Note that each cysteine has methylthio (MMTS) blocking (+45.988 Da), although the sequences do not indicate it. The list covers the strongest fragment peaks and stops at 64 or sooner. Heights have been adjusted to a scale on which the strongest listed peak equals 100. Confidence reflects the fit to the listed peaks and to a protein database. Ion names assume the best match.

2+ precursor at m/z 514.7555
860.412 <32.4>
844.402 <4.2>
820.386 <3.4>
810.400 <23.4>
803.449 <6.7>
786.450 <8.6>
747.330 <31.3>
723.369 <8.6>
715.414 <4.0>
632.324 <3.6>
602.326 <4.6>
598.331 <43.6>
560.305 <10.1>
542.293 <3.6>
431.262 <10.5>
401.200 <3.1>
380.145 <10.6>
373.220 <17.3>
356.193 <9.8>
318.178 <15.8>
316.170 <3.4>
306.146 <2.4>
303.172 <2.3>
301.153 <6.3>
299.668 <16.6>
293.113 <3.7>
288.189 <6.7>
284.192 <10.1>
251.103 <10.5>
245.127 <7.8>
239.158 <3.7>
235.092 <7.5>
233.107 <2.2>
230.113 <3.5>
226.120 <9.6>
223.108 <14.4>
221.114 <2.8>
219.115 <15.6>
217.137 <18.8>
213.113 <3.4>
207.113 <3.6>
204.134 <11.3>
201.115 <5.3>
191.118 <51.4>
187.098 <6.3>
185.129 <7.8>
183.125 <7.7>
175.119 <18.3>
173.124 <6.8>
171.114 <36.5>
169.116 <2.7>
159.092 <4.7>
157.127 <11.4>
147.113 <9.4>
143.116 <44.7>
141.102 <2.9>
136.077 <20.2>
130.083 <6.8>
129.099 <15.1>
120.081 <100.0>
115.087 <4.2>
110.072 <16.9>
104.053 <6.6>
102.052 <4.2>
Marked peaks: 120.081 (Imm-F), 136.077 (Imm-Y), 147.113 (y1), 191.118 (a2), 204.134 (y2), 219.115 (b2), 301.153 (y3-17), 306.146 (b3), 318.178 (y3), 380.145 (SYE internal), 431.262 (y4), 542.293 (y5-18), 560.305 (y5), 723.369 (y6), 810.400 (y7)
Suggested sequence: AFSYELNGK, almost certain, 99%
Modified residues: none
Molecular formula: C47H69N11O15
Monoisotopic mass: 1027.4975 Da
Share of listed intensity explained: 37%
Bonds covered: 7 of 8
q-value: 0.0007
Species: Gallus gallus
Measured neutral mass: 1027.496 Da
Specificity: one end was not made by the enzyme
Residues whose order the peaks leave open: A1-F2

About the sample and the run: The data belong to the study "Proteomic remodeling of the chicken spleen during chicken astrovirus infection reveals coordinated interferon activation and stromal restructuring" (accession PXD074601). The biological source of the sample is Gallus gallus. Conditions of this sample: strain: specific-pathogen-free White Leghorn; material: spleen; time: 4 days post-infection. The digest was prepared with trypsin. The spectra were recorded on Q Exactive.